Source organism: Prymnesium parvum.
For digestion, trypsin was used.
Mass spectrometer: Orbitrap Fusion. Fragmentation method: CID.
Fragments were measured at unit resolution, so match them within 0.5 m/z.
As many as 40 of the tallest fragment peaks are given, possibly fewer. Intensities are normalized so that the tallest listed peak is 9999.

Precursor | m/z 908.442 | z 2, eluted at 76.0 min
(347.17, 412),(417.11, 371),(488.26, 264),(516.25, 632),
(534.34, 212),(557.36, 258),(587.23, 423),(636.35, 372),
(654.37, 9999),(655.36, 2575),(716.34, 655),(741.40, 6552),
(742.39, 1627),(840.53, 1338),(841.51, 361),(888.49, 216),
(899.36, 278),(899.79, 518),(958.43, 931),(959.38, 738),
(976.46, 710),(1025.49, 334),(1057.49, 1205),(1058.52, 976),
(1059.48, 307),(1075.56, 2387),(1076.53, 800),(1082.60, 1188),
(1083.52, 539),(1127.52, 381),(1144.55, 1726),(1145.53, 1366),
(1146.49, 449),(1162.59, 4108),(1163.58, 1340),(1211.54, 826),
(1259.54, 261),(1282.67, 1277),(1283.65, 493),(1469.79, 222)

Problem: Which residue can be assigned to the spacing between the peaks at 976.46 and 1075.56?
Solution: Taking the difference yields 99.10, in agreement with valine (V), residue mass 99.07.

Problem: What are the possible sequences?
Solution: EGTFVAEGNAVSPPLDGR [firm]

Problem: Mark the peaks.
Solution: 347.17 y3; 417.11 b4-18; 516.25 b5-18; 534.34 b5; 557.36 y5; 587.23 b6-18; 636.35 y6-18; 654.37 y6; 655.36 y6 13C; 716.34 b7-18; 741.40 y7; 742.39 y7 13C; 840.53 y8; 841.51 y8 13C; 888.49 b9-17; 958.43 b10-18; 976.46 b10; 1025.49 y10; 1057.49 b11-18; 1075.56 b11; 1076.53 b11 13C; 1082.60 y11; 1083.52 y11 13C; 1144.55 b12-18; 1162.59 b12; 1163.58 b12 13C; 1211.54 y12; 1259.54 b13; 1282.67 y13; 1283.65 y13 13C; 1469.79 b15